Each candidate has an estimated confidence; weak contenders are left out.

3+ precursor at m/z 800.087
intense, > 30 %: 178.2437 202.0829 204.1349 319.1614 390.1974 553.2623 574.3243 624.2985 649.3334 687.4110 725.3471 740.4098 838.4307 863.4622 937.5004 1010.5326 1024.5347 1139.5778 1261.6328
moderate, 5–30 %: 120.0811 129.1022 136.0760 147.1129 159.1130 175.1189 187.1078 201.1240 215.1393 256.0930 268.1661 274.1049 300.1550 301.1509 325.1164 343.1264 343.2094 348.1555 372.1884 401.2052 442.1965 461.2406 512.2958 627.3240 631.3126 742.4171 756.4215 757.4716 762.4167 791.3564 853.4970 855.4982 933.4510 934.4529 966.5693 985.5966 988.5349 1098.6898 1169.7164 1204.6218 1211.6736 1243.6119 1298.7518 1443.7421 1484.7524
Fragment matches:
725.3471  y7
838.4307  y8
1024.5347  y10
624.2985  y6
574.3243  b5
553.2623  y5
319.1614  y3
1261.6328  b12
390.1974  y4
937.5004  y9
204.1349  y2
687.4110  b6
461.2406  b4
136.0760  immonium Y
988.5349  b9
215.1393  int(LT)
301.1509  y3-H2O
1443.7421  b14-H2O
855.4982  b8-H2O
187.1078  y2-NH3
274.1049  int(TDG)
129.1022  y1-H2O
372.1884  y4-H2O
348.1555  int(PSY)
256.0930  int(TDG-H2O)
201.1240  int(LS)
1243.6119  b12-H2O
1204.6218  b11
147.1129  y1
Best hit: IPSYLLSVDTDGLSVLTAYADGK
Match confidence: 0.98
Modifications: none
Monoisotopic mass: 2397.2315 Da
Intensity explained: 55%

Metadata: The sample comes from Moorella thermoacetica ATCC 39073. Protease: trypsin. Acquisition: HCD on Orbitrap Fusion Lumos.